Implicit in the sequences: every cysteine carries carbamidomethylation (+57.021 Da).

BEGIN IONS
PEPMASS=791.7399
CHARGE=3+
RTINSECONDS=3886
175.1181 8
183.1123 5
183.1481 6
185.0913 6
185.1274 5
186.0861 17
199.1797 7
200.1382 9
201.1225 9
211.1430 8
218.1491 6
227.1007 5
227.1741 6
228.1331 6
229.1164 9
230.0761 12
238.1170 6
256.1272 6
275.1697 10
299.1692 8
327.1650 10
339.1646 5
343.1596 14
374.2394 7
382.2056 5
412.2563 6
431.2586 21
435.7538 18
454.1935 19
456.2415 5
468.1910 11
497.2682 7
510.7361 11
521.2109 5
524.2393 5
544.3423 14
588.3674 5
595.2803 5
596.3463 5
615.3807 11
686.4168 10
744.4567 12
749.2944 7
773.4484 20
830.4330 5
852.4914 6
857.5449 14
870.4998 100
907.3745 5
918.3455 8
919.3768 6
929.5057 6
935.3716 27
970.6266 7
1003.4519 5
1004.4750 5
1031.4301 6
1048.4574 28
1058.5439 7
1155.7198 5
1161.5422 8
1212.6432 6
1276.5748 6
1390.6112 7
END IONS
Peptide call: YGYHNNWIIDNLPSAALGVGAK [confident, 99%]
Elemental formula: C109H161N29O31
Theoretical neutral mass: 2372.1913 Da
Intensity explained: 72%
From protein: Transmembrane 9 superfamily member (PHATR_25752, B5Y536)
Species: Phaeodactylum tricornutum
Neutral mass: 2372.198 Da
Labelled peaks:
183.1481: int. LP-CO
185.0913: int. PS
185.1274: int. AL
199.1797: int. II-CO
200.1382: y2-H2O
201.1225: y2-NH3
211.1430: int. LP
218.1491: y2
227.1741: int. II
228.1331: int. NL
229.1164: int. ID
230.0761: int. DN
238.1170: int. PSA-H2O
256.1272: int. PSA
275.1697: y3
327.1650: int. PSAA
343.1596: int. IDN
374.2394: y4
431.2586: y5
435.7538: y10^2+
456.2415: int. IIDN
468.1910: b7^2+
497.2682: int. PSAALG
521.2109: b4
544.3423: y6
615.3807: y7
686.4168: y8
749.2944: b6
773.4484: y9
852.4914: y10-H2O
870.4998: y10
907.3745: a7
918.3455: b7-NH3
935.3716: b7
1031.4301: b8-NH3
1048.4574: b8
1161.5422: b9
1212.6432: y13
1276.5748: b10
1390.6112: b11
Looks chimeric with: ANLGANAILGVSLAVAK (2+), giving b2 186.0861, b3 299.1692, y6 588.3674, y8 744.4567, y9 857.5449, y10 970.6266

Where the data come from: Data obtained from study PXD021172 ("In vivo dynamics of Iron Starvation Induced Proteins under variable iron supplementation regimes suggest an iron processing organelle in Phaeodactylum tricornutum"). Organism of origin: Phaeodactylum tricornutum. Experimental condition: material: cells. Digest: trypsin. Instrument: Q Exactive Plus.